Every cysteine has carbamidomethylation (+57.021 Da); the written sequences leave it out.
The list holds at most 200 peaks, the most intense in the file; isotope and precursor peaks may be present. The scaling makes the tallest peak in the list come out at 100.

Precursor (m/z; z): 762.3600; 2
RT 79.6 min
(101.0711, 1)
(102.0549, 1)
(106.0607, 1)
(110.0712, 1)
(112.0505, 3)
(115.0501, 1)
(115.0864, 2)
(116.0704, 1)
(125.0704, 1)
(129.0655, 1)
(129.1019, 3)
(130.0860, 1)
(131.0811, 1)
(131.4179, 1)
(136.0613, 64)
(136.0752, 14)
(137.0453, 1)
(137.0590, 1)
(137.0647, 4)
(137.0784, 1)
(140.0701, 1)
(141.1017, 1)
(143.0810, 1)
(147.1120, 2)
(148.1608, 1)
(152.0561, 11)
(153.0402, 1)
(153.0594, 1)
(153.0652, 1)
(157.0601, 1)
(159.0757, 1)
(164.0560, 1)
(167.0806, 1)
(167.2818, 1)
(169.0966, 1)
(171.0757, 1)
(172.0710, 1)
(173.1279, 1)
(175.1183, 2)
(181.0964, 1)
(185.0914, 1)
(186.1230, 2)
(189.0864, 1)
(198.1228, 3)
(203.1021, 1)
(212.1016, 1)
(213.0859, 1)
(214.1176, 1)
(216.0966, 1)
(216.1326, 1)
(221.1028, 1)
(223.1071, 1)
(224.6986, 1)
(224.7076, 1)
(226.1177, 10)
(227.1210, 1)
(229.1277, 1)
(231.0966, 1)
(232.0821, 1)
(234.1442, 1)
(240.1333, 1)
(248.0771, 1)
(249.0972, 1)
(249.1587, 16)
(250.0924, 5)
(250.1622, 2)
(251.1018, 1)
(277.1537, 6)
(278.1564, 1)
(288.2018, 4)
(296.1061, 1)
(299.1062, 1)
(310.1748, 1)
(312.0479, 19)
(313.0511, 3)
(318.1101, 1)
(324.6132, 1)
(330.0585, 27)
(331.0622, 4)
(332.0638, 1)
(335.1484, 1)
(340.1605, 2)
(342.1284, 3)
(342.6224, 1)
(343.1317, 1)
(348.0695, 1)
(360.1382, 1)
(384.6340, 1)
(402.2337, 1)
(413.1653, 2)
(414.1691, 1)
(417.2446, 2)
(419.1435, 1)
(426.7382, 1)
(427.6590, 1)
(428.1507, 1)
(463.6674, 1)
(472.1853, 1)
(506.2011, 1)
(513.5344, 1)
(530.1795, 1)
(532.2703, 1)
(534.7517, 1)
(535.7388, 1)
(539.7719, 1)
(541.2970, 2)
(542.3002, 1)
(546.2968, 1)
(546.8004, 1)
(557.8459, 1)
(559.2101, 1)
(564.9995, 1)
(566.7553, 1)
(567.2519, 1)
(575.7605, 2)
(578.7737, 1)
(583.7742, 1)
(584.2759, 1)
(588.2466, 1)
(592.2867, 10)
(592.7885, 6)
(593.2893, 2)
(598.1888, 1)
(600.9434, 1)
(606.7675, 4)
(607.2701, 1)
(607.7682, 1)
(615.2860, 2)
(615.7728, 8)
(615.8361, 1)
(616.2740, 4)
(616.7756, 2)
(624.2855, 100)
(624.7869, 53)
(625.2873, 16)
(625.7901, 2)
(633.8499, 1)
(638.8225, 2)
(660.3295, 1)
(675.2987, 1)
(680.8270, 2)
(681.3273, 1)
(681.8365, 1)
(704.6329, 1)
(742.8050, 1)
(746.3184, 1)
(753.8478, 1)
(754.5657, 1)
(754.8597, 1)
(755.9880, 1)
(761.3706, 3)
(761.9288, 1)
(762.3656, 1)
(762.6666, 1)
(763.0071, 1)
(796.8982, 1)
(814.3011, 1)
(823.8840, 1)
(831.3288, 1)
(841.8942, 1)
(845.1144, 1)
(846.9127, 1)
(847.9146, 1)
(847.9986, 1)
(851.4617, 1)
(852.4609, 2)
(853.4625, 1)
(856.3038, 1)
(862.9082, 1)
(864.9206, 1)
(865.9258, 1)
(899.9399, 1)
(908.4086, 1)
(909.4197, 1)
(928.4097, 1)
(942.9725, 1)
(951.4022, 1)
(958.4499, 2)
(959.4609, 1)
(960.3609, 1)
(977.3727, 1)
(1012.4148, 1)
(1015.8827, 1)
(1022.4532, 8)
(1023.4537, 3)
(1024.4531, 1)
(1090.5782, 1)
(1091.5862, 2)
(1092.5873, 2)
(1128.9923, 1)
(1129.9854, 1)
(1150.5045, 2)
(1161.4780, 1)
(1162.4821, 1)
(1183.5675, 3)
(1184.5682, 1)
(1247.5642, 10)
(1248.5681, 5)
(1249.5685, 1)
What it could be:
  YLPQNM[Oxidation]TQDELR, probability 0.99
Mods: oxidation on M6
Molecular formula: C64H102N18O23S
Intensity explained: 57%
Bonds covered: 10 of 11
From protein: ELAV-like protein 1 (ELAVL1, Q15717)
Neutral mass: 1522.705 Da
Order not fixed by the main ion series: M6-T7
Assigned peaks:
- 101.0711: imm(Q)
- 102.0549: imm(E)
- 136.0752: imm(Y)
- 175.1183: y1
- 198.1228: internal PQ-CO
- 226.1177: internal PQ
- 227.1210: internal PQ iso1
- 249.1587: a2
- 250.1622: a2 iso1
- 277.1537: b2
- 278.1564: b2 iso1
- 288.2018: y2
- 340.1605: internal PQN
- 417.2446: y3
- 532.2703: y4
- 566.7553: y9-H2O^2+
- 567.2519: y9-H2O^2+ iso1
- 575.7605: y9^2+
- 588.2466: internal PQNM[Oxidation]T
- 592.2867: y10-CH4SO^2+
- 592.7885: y10-CH4SO^2+ iso1
- 593.2893: y10-CH4SO^2+ iso2
- 615.2860: y10-H2O^2+
- 615.7728: y10-NH3^2+
- 616.2740: y10-NH3^2+ iso1
- 616.7756: y10-NH3^2+ iso2
- 624.2855: y10^2+
- 624.7869: y10^2+ iso1
- 625.2873: y10^2+ iso2
- 625.7901: y10^2+ iso3
- 660.3295: y5
- 680.8270: y11^2+
- 681.3273: y11^2+ iso1
- 746.3184: b6-NH3
- 753.8478: p-NH3^2+
- 908.4086: y7
- 909.4197: y7 iso1
- 958.4499: y8-CH4SO
- 959.4609: y8-CH4SO iso1
- 1022.4532: y8
- 1023.4537: y8 iso1
- 1024.4531: y8 iso2
- 1150.5045: y9
- 1183.5675: y10-CH4SO
- 1184.5682: y10-CH4SO iso1
- 1247.5642: y10
- 1248.5681: y10 iso1
- 1249.5685: y10 iso2

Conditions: The specimen is from Homo sapiens. Recorded for this sample: strain: K562; material: nuclei; treatment: UV crosslinking; dose: 0.4 J/cm2 UVC; extract: serial poly(A) RNA interactome capture; method: nanoLC-MS/MS Q Exactive Plus, data-dependent; fraction: unfractionated. Tandem mass spectra were obtained by HCD.